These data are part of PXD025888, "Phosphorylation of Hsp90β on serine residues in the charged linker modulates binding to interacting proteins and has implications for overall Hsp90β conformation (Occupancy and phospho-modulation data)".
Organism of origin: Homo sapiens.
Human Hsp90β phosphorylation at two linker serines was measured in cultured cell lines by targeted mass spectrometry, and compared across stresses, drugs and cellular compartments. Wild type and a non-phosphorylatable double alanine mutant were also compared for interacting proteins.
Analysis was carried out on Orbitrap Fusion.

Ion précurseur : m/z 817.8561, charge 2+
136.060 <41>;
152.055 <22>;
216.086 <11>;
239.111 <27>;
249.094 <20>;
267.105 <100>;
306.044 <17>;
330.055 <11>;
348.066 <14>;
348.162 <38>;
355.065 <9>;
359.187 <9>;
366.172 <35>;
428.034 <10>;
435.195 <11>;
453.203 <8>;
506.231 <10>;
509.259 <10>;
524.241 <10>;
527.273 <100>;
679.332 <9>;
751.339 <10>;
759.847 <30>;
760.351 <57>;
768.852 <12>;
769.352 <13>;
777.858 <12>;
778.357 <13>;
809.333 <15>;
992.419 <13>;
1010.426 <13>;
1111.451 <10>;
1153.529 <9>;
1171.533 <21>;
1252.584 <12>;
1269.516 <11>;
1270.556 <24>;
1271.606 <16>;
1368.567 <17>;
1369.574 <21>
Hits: unidentified